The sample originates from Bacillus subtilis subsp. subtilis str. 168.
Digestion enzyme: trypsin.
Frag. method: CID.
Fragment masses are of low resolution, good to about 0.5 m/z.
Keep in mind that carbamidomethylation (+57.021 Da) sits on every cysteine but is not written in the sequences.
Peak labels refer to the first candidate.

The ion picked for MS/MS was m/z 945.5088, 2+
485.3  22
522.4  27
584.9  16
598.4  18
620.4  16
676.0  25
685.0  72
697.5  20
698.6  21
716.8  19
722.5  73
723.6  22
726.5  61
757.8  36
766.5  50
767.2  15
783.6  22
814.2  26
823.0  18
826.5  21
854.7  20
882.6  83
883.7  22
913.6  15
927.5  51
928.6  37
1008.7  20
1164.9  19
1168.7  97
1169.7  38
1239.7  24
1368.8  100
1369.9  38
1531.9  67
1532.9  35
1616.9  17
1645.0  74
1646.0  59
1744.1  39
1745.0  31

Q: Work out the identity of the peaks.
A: 485.3 [b5+], 522.4 [y4+], 584.9 [b12++], 598.4 [b6+], 620.4 [b13++], 685.0 [b14++], 698.6 [a7+], 722.5 [y6+], 723.6 [y6+ iso1], 726.5 [b7+], 766.5 [b15++ or b8-NH3+], 783.6 [b8+], 814.2 [b16-H2O++], 823.0 [b16++], 854.7 [a9+], 882.6 [b9+], 883.7 [b9+ iso1], 1008.7 [y9+], 1164.9 [y11+], 1168.7 [b12+], 1169.7 [b12+ iso1], 1239.7 [b13+], 1368.8 [b14+], 1369.9 [b14+ iso1], 1531.9 [b15+], 1532.9 [b15+ iso1], 1616.9 [a16+], 1645.0 [b16+], 1646.0 [b16+ iso1], 1744.1 [b17+], 1745.0 [b17+ iso1]

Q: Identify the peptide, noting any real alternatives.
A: RGSALLQGVGNDAEYIVK (99%)

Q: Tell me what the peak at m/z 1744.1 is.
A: Peak at m/z 1744.1, assigned b17+: the first 17 residues (RGSALLQGVGNDAEYIV), charge 1+.

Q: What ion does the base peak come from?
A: The ion observed at m/z 1368.8 is b14+. It represents the first 14 residues (RGSALLQGVGNDAE), charge 1+.